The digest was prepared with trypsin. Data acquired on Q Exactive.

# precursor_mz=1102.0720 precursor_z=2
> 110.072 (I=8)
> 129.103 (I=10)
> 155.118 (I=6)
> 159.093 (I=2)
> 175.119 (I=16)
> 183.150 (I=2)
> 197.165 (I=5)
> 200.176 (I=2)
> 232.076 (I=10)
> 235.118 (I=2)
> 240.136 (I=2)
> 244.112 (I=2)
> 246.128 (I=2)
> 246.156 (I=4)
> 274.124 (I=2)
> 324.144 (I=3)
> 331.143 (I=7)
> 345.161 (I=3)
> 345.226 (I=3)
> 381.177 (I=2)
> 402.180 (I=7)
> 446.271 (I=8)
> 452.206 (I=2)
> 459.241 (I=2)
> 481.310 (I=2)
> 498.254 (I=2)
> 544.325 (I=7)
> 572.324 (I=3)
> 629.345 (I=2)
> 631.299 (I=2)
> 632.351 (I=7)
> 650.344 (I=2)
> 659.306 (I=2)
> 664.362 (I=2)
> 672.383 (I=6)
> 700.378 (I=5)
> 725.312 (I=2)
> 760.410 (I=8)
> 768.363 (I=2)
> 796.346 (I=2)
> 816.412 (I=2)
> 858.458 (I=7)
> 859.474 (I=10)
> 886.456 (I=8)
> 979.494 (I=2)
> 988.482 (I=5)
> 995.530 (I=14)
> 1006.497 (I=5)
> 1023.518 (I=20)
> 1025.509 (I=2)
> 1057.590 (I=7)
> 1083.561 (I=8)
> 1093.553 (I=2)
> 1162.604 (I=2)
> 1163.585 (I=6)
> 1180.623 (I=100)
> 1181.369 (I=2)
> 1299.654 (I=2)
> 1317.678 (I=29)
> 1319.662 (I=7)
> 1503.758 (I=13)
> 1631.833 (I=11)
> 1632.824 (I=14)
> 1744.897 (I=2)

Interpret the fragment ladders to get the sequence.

The precursor ion (m/z 1102.0720, charge 2+) has a neutral mass of 2202.129 Da.

With water plus a proton (19.018) as the starting point, the y ladder from the C-terminus reads:
y1 175.119: +156.101 = R
y2 246.156: +71.037 = A
y3 345.226: +99.070 = V
y4 446.271: +101.045 = T
y5 632.351: +186.080 = W
y6 760.410: +128.059 = Q
y7 859.474: +99.064 = V
y9 1083.561: +224.087 = a gap, perhaps H + S
y10 1180.623: +97.062 = P
y11 1317.678: +137.055 = H
y12 1503.758: +186.080 = W
y? 1631.833: +128.075 = a gap, perhaps K, or Q, or A + G
From the last y ion to the intact peptide (MH+): 571.30 = a gap that this step does not resolve

b-ion ladder, read starting at the N-terminus, from a single proton (1.007):
b? 459.241: +458.234 = a gap that this step does not resolve
b? 572.324: +113.083 = L/I
b? 629.345: +57.021 = G
b? 700.378: +71.033 = A
b? 886.456: +186.078 = W
b? 1023.518: +137.062 = H

Partial sequence: {458.234}LGAWHP{224.087}VQWTVAR. I and L are not distinguished.

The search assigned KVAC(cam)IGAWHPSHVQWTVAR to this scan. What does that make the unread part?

KVAC(cam) accounts for the 458.234 gap (calc. 458.231).
SH accounts for the 224.087 gap (calc. 224.091).
The whole peptide comes to 2202.127 Da, against 2202.129 measured.

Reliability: near certain
Annotated peaks: imm(H) at 110.072, imm(W) at 159.093, y(1) at 175.119, a(2) at 200.176, internal AC(cam) at 232.076, internal HP at 235.118, internal C(cam)I-CO at 246.128, y(2) at 246.156, internal C(cam)I at 274.124, internal WH at 324.144, internal VAC(cam) at 331.143, internal AC(cam)I at 345.161, y(3) at 345.226, internal AC(cam)IG at 402.180, y(4) at 446.271, internal GAWH at 452.206, b(4) at 459.241, a(5) at 544.325, b(5) at 572.324, b(6) at 629.345, y(5) at 632.351, y(11)-H2O++ at 650.344, a(7) at 672.383, b(7) at 700.378, y(6) at 760.410, y(14)++ at 816.412, y(7) at 859.474, b(8) at 886.456, b(17)++ at 979.494, y(17)++ at 988.482, b(9)-NH3 at 1006.497, b(9) at 1023.518, y(9) at 1083.561, prec-NH3++ at 1093.553, y(10)-H2O at 1162.604, y(10)-NH3 at 1163.585, y(10) at 1180.623, y(11)-H2O at 1299.654, y(11) at 1317.678, y(12) at 1503.758, y(14) at 1631.833, y(14) iso1 at 1632.824, y(15) at 1744.897